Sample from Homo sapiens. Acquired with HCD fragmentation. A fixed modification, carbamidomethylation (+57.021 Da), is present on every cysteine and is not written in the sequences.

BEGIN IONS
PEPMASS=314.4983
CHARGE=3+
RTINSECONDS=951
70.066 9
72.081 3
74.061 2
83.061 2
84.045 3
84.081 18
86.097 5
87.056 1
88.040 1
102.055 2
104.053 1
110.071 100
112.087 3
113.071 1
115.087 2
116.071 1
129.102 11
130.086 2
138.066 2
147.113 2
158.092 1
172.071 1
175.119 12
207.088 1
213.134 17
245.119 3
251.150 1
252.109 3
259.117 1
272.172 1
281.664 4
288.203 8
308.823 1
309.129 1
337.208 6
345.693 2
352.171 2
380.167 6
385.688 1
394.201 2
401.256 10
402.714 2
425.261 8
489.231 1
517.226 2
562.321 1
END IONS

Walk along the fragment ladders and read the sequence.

With a charge of 3+, the precursor at m/z 314.4983 amounts to 940.473 Da as a neutral molecule.

y series (read from the C-terminus; start 19.018, water plus a proton):
y1 175.119: +156.101 = R
y2 288.203: +113.084 = L/I
y3 425.261: +137.058 = H
y4 562.321: +137.060 = H
What remains between the final y ion and the whole peptide (MH+)? 379.16 = residues left unassigned

b series, reading in from the N-terminus, initial value a proton (1.007):
b2 252.109: +251.102 = a mass that would fit H + N
b3 309.129: +57.020 = G
b4 380.167: +71.038 = A
b5 517.226: +137.059 = H
Spacing between the final b ion and MH+ minus water: 406.24 = residues left unassigned

So far the sequence reads (251.102 Da)GAHHLR, with masses in place of the unread parts. Any L could be I.

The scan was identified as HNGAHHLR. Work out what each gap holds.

Gap 251.102 -> HN (251.102)
Its calculated mass is 940.474 Da, and the precursor gives 940.473.

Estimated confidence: very strong, 99%
Assignments: 175.12 = y1, 288.20 = y2, 425.26 = y3, 213.13 = y3++, 562.32 = y4, 281.66 = y4++, 345.69 = y6++, 402.71 = y7++, 252.11 = b2, 309.13 = b3, 380.17 = b4, 517.23 = b5, 259.12 = b5++, 158.09 = y1-NH3, 394.20 = y7-NH3++, 352.17 = a4, 489.23 = a5, 308.82 = precursor-NH3+++, 172.07 = internal NG, 251.15 = internal HL, 86.10 = imm. L/I, 87.06 = imm. N, 110.07 = imm. H, 112.09 = imm. R-NH3